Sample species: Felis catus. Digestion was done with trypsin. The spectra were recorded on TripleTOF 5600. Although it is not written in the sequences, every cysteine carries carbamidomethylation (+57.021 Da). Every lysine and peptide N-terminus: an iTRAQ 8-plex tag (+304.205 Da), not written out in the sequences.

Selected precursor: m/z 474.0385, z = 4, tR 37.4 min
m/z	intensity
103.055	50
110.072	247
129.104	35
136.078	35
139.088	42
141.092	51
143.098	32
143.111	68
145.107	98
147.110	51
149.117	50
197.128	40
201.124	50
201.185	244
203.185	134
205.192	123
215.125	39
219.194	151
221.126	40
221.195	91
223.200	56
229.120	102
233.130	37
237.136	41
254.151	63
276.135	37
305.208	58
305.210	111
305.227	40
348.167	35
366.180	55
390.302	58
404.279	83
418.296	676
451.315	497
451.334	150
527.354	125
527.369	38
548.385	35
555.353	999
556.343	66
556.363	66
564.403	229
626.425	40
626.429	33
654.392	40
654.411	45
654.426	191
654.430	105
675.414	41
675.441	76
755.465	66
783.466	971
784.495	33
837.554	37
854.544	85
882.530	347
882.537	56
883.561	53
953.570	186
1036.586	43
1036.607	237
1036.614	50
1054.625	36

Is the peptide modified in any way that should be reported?
No, none.

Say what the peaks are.
110.072 H immonium, 201.124 int(VE-CO), 229.120 int(VE), 237.136 int(HV), 276.135 int(FQ), 305.210 cleaved tag, 390.302 a1+, 418.296 b1+, 451.315 y1+, 527.354 a2+, 555.353 b2+, 564.403 y2+, 626.429 a3+, 654.426 b3+, 675.441 y3-NH3+, 783.466 b4+, 854.544 a5+, 882.537 b5+, 953.570 b6+, 1036.607 b7-H2O+, 1054.625 b7+

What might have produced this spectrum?
LHVEVATFQLK
Assignment confidence: very high, 99%